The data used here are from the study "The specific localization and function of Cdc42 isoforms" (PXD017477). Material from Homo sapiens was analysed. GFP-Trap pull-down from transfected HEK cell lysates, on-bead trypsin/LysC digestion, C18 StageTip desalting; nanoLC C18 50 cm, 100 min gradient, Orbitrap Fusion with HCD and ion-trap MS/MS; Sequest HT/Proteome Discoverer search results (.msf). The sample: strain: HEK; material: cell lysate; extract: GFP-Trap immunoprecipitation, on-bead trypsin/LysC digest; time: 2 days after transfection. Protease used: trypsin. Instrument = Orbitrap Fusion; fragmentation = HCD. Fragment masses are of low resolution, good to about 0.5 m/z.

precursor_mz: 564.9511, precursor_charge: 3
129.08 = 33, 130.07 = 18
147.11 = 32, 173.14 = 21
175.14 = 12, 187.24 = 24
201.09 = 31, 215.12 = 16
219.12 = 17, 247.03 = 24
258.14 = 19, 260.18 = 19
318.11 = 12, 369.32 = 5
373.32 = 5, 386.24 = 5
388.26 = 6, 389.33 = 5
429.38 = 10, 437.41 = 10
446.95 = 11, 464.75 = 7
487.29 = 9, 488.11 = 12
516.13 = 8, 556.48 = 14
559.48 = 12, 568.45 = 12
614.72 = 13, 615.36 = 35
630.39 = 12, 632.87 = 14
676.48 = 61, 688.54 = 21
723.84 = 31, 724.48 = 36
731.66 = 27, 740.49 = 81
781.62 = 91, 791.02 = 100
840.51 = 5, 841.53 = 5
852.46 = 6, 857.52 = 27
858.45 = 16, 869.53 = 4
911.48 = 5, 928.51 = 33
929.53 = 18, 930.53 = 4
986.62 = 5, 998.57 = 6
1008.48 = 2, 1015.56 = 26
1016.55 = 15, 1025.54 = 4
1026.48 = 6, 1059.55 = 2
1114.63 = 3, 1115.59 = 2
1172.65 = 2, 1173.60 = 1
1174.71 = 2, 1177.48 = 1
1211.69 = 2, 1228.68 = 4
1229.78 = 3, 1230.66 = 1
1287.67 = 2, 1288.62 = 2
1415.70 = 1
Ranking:
* MDAFNQEKVNQIQK [99%]
Chemical formula: C72H117N21O24S
Precursor mass error: +0.8 ppm
Explained intensity: 35%
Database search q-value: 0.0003
From protein: Bridging integrator 3 (BIN3, Q9NQY0)
Position in protein: 92-105
Protein's organism: Homo sapiens
Order taken from the database: K8-V9, I12-Q13
Fragment matches:
| m/z | ion |
|---|---|
| 129.08 | y1-H2O |
| 147.11 | y1 |
| 219.12 | a2 |
| 247.03 | b2 |
| 258.14 | y2-NH3 |
| 318.11 | b3 |
| 388.26 | y3 |
| 429.38 | y7 2+ |
| 516.13 | y4 |
| 614.72 | y10 2+ |
| 630.39 | y5 |
| 688.54 | y11 2+ |
| 723.84 | y12 2+ |
| 781.62 | y13 2+ |
| 840.51 | y7-NH3 |
| 857.52 | y7 |
| 858.45 | y7 isotope |
| 986.62 | y8 |
| 1114.63 | y9 |
| 1115.59 | y9 isotope |
| 1177.48 | b10 |
| 1211.69 | y10-NH3 |
| 1228.68 | y10 |
| 1229.78 | y10 isotope |
| 1287.67 | b11-H2O |
| 1288.62 | b11-H2O isotope |